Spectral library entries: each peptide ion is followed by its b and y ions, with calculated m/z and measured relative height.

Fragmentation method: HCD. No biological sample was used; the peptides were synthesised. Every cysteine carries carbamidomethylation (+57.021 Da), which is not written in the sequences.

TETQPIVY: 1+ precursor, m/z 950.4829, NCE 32
182.081 Th, 7 (y1)
231.098 Th, 100 (b2)
281.150 Th, 64 (y2)
332.145 Th, 30 (b3)
394.234 Th, 3 (y3)
460.204 Th, 29 (b4)
491.286 Th, 97 (y4)
557.257 Th, 17 (b5)
619.345 Th, 3 (y5)
670.341 Th, 17 (b6)
769.409 Th, 8 (b7)

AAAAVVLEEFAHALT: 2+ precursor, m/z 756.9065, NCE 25
120.066 Th, 36 (y1)
143.081 Th, 11 (b2)
214.119 Th, 37 (b3)
233.150 Th, 19 (y2)
285.156 Th, 72 (b4)
384.224 Th, 94 (b5)
441.246 Th, 17 (y4)
483.293 Th, 57 (b6)
512.283 Th, 15 (y5)
596.377 Th, 32 (b7)
605.317 Th, 100 (b12^2+)
640.835 Th, 48 (b13^2+)
659.351 Th, 14 (y6)
725.419 Th, 27 (b8)
917.436 Th, 41 (y8)
1030.520 Th, 59 (y9)
1129.589 Th, 67 (y10)
1228.657 Th, 16 (y11)
1280.663 Th, 48 (b13)

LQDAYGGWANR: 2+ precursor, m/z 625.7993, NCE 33
175.119 Th, 27 (y1)
242.150 Th, 46 (b2)
289.162 Th, 7 (y2)
357.177 Th, 32 (b3)
360.199 Th, 12 (y3)
412.196 Th, 3 (y7^2+)
428.214 Th, 8 (b4)
546.278 Th, 16 (y4)
569.257 Th, 3 (y10^2+)
603.300 Th, 19 (y5)
660.321 Th, 75 (y6)
823.385 Th, 54 (y7)
894.422 Th, 37 (y8)
1009.449 Th, 100 (y9)
1137.507 Th, 6 (y10)

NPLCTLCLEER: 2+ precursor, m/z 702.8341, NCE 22
175.119 Th, 15 (y1)
212.103 Th, 27 (b2)
304.162 Th, 20 (y2)
325.187 Th, 58 (b3)
433.204 Th, 18 (y3)
485.218 Th, 16 (b4)
540.744 Th, 7 (y8^2+)
546.288 Th, 23 (y4)
586.265 Th, 9 (b5)
597.286 Th, 35 (y9^2+)
645.813 Th, 100 (y10^2+)
699.349 Th, 10 (b6)
706.319 Th, 52 (y5)
819.403 Th, 31 (y6)
859.380 Th, 5 (b7)
920.451 Th, 55 (y7)
972.464 Th, 5 (b8)
1080.481 Th, 83 (y8)
1101.507 Th, 5 (b9)
1193.565 Th, 18 (y9)
1230.549 Th, 3 (b10)

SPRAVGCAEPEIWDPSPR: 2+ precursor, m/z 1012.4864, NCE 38
175.119 Th, 13 (y1)
272.172 Th, 7 (y2)
341.193 Th, 3 (b3)
456.257 Th, 100 (y4)
728.351 Th, 4 (b7)
928.431 Th, 6 (b9)
1096.542 Th, 5 (y9)
1154.526 Th, 8 (b11)
1568.716 Th, 34 (b14)

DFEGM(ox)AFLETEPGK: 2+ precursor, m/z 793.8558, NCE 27
147.113 Th, 4 (y1)
204.134 Th, 8 (y2)
263.103 Th, 35 (b2)
301.187 Th, 100 (y3)
392.145 Th, 10 (b3)
430.230 Th, 11 (y4)
449.167 Th, 10 (b4)
531.277 Th, 20 (y5)
569.776 Th, 2 (y10^2+)
596.202 Th, 8 (b5)
598.287 Th, 2 (y11^2+)
660.320 Th, 27 (y6)
662.808 Th, 4 (y12^2+)
667.239 Th, 10 (b6)
736.342 Th, 1 (y13^2+)
773.404 Th, 37 (y7)
814.308 Th, 8 (b7)
920.472 Th, 37 (y8)
927.392 Th, 5 (b8)
991.509 Th, 40 (y9)
1056.434 Th, 4 (b9)
1138.545 Th, 9 (y10)
1157.482 Th, 2 (b10)
1195.566 Th, 34 (y11)
1286.525 Th, 2 (b11)
1324.609 Th, 10 (y12)

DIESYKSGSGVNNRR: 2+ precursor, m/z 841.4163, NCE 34
175.119 Th, 39 (y1)
229.118 Th, 34 (b2)
331.220 Th, 3 (y2)
358.161 Th, 23 (b3)
430.228 Th, 2 (y8^2+)
445.193 Th, 14 (b4)
445.263 Th, 2 (y3)
473.744 Th, 4 (y9^2+)
537.792 Th, 13 (y10^2+)
559.306 Th, 3 (y4)
608.256 Th, 2 (b5)
619.323 Th, 12 (y11^2+)
662.839 Th, 53 (y12^2+)
715.396 Th, 2 (y6)
727.361 Th, 13 (y13^2+)
736.351 Th, 1 (b6)
754.360 Th, 3 (b14^2+)
783.903 Th, 100 (y14^2+)
802.428 Th, 5 (y7)
823.383 Th, 10 (b7)
859.449 Th, 6 (y8)
880.405 Th, 2 (b8)
946.481 Th, 12 (y9)
967.437 Th, 1 (b9)
1074.576 Th, 6 (y10)
1123.527 Th, 1 (b11)
1237.640 Th, 2 (y11)
1324.672 Th, 1 (y12)
1351.612 Th, 1 (b13)
1453.714 Th, 1 (y13)
1507.714 Th, 6 (b14)

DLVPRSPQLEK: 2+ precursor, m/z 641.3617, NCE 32
147.113 Th, 36 (y1)
229.118 Th, 100 (b2)
276.155 Th, 21 (y2)
328.187 Th, 14 (b3)
334.690 Th, 1 (b6^2+)
383.216 Th, 1 (b7^2+)
389.239 Th, 13 (y3)
425.239 Th, 1 (b4)
447.246 Th, 3 (b8^2+)
477.772 Th, 48 (y8^2+)
503.788 Th, 1 (b9^2+)
517.298 Th, 2 (y4)
527.306 Th, 19 (y9^2+)
568.309 Th, 1 (b10^2+)
581.341 Th, 4 (b5)
583.848 Th, 28 (y10^2+)
614.351 Th, 4 (y5)
668.373 Th, 5 (b6)
701.383 Th, 4 (y6)
765.425 Th, 1 (b7)
857.484 Th, 2 (y7)
893.484 Th, 31 (b8)
954.537 Th, 74 (y8)
1006.568 Th, 21 (b9)
1053.605 Th, 8 (y9)
1135.611 Th, 24 (b10)

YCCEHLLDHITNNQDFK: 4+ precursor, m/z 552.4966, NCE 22
147.113 Th, 11 (y1)
294.181 Th, 59 (y2)
324.101 Th, 15 (b2)
375.620 Th, 15 (b5^2+)
409.208 Th, 6 (y3)
410.167 Th, 11 (b9^3+)
432.162 Th, 7 (b6^2+)
433.704 Th, 10 (y7^2+)
447.862 Th, 9 (b10^3+)
481.545 Th, 20 (b11^3+)
490.246 Th, 6 (y8^2+)
519.559 Th, 4 (b12^3+)
557.573 Th, 9 (b13^3+)
600.259 Th, 6 (b14^3+)
614.747 Th, 61 (b9^2+)
628.628 Th, 61 (y15^3+)
638.602 Th, 37 (b15^3+)
651.310 Th, 7 (y5)
671.289 Th, 7 (b10^2+)
672.831 Th, 14 (y11^2+)
681.972 Th, 100 (y16^3+)
721.813 Th, 4 (b11^2+)
729.373 Th, 16 (y12^2+)
765.353 Th, 16 (y6)
778.835 Th, 5 (b12^2+)
835.856 Th, 7 (b13^2+)
866.400 Th, 38 (y7)
957.399 Th, 8 (b15^2+)
1091.428 Th, 4 (b8)

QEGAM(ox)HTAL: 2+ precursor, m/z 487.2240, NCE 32
132.102 Th, 100 (y1)
203.139 Th, 41 (y2)
258.108 Th, 25 (b2)
304.187 Th, 12 (y3)
315.130 Th, 4 (b3)
330.163 Th, 6 (y6^2+)
335.634 Th, 5 (b6^2+)
386.158 Th, 23 (b7^2+)
421.677 Th, 15 (b8^2+)
441.246 Th, 44 (y4)
588.281 Th, 35 (y5)
659.318 Th, 10 (y6)
670.261 Th, 5 (b6)
716.340 Th, 60 (y7)
845.382 Th, 10 (y8)

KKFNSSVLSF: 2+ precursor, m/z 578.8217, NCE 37
166.086 Th, 100 (y1)
253.118 Th, 87 (y2)
257.197 Th, 11 (b2)
303.174 Th, 1 (b5^2+)
346.690 Th, 3 (b6^2+)
366.202 Th, 2 (y3)
396.224 Th, 3 (b7^2+)
404.266 Th, 4 (b3)
452.766 Th, 1 (b8^2+)
496.282 Th, 2 (b9^2+)
518.309 Th, 4 (b4)
605.341 Th, 7 (b5)
639.335 Th, 1 (y6)
692.373 Th, 13 (b6)
791.441 Th, 31 (b7)
904.525 Th, 12 (b8)
991.557 Th, 3 (b9)

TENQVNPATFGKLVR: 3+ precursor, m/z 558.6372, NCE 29
175.119 Th, 12 (y1)
231.098 Th, 63 (b2)
274.187 Th, 2 (y2)
345.140 Th, 10 (b3)
360.232 Th, 3 (y6^2+)
387.271 Th, 6 (y3)
410.756 Th, 3 (y7^2+)
446.274 Th, 2 (y8^2+)
473.199 Th, 11 (b4)
494.801 Th, 63 (y9^2+)
551.822 Th, 69 (y10^2+)
572.267 Th, 6 (b5)
572.388 Th, 13 (y5)
601.356 Th, 64 (y11^2+)
665.385 Th, 22 (y12^2+)
686.310 Th, 8 (b6)
719.456 Th, 9 (y6)
722.407 Th, 100 (y13^2+)
786.928 Th, 5 (y14^2+)
820.504 Th, 17 (y7)
988.594 Th, 27 (y9)
1102.637 Th, 13 (y10)
1201.705 Th, 4 (y11)

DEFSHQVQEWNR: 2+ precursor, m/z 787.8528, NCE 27
175.119 Th, 15 (y1)
245.077 Th, 33 (b2)
289.162 Th, 18 (y2)
392.145 Th, 14 (b3)
475.241 Th, 33 (y3)
479.177 Th, 9 (b4)
548.768 Th, 78 (y8^2+)
592.284 Th, 60 (y9^2+)
604.284 Th, 27 (y4)
616.236 Th, 31 (b5)
665.818 Th, 64 (y10^2+)
730.339 Th, 46 (y11^2+)
732.342 Th, 69 (y5)
744.295 Th, 53 (b6)
831.411 Th, 96 (y6)
843.363 Th, 35 (b7)
959.469 Th, 100 (y7)
971.422 Th, 18 (b8)
1096.528 Th, 36 (y8)
1100.464 Th, 22 (b9)
1183.560 Th, 26 (y9)
1286.544 Th, 6 (b10)
1330.629 Th, 3 (y10)
1400.587 Th, 4 (b11)